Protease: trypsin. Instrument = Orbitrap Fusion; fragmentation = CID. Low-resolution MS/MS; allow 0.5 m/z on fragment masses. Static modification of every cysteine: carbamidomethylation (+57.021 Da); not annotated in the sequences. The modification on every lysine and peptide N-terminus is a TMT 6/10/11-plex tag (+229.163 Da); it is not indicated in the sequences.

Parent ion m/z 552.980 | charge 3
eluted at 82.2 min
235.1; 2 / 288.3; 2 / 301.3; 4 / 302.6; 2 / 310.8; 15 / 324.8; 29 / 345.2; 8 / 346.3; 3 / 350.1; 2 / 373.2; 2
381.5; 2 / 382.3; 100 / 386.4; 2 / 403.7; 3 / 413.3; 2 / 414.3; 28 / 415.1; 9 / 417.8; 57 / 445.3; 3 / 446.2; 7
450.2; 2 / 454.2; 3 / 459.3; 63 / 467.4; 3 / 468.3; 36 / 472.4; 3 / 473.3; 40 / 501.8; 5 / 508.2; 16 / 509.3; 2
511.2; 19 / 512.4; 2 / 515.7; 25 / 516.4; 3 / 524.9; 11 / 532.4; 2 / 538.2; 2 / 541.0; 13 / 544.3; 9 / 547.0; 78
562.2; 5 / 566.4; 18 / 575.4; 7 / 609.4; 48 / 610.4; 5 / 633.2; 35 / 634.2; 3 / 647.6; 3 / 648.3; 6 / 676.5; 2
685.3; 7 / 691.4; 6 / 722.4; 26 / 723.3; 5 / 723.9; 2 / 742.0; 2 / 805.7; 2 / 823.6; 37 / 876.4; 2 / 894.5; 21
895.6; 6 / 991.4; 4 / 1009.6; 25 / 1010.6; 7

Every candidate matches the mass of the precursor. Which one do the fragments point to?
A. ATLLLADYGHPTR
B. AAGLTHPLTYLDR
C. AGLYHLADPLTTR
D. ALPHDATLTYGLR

D, peptide ALPHDATLTYGLR.

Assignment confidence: very high
What each peak is: 288.3 y2, 301.3 b1, 324.8 b4++, 345.2 y3, 382.3 b5++, 414.3 b2, 415.1 b2 isotope, 417.8 b6++, 459.3 b7-H2O++, 468.3 b7++, 508.2 y4, 509.3 y4 isotope, 515.7 b8-H2O++, 524.9 b8++, 547.0 precursor-H2O+++, 566.4 b9-H2O++, 575.4 b9++, 609.4 y5, 610.4 y5 isotope, 685.3 b11++, 722.4 y6, 723.3 y6 isotope, 742.0 b12++, 823.6 y7, 894.5 y8, 895.6 y8 isotope, 1009.6 y9, 1010.6 y9 isotope